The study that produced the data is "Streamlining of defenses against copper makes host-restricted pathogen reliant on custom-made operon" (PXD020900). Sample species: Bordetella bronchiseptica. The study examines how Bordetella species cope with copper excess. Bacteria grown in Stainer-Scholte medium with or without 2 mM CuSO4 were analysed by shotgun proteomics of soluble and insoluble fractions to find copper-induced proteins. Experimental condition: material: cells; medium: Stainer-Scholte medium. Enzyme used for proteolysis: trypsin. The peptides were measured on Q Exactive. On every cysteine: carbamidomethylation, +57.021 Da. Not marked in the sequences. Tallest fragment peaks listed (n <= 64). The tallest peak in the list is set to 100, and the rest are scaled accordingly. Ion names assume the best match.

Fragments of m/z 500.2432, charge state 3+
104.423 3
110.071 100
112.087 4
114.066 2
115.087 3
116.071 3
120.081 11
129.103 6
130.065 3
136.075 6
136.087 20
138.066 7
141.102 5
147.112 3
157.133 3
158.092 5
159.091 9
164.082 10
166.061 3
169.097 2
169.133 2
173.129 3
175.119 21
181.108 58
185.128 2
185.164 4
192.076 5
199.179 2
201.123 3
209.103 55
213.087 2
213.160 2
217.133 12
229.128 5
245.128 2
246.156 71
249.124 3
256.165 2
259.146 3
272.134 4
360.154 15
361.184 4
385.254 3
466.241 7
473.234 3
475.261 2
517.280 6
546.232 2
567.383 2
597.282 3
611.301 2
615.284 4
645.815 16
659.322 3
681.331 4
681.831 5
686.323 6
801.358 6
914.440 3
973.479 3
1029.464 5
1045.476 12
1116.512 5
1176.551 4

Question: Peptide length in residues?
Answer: The peptide is 12 residues long.

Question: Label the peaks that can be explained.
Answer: H immonium at 110.071; R-NH3 immonium at 112.087; F immonium at 120.081; int(AP-CO) at 141.102; y1-NH3+ at 158.092; W immonium at 159.091; int(AP) at 169.097; y1+ at 175.119; a2+ at 181.108; b2+ at 209.103; int(PF-CO) at 217.133; y2-NH3+ at 229.128; int(PF) at 245.128; y2+ at 246.156; y4++ at 259.146; int(DR) at 272.134; int(PFD) at 360.154; y3+ at 361.184; y7++ at 466.241; y4+ at 517.280; y9++ at 597.282; y5-NH3+ at 615.284; y10++ at 645.815; int(PFDLW) at 659.322; b6+ at 681.331; y6-NH3+ at 801.358; y7-NH3+ at 914.440; y8-NH3+ at 1029.464; y9-NH3+ at 1176.551

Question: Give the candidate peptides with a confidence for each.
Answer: HAPFDLWDRDAR
Probability: 0.99

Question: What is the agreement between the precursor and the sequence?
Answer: The error is -2.4 ppm, given a calculated m/z of 500.2444.

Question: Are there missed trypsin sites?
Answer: Yes: after R9 (1 in all).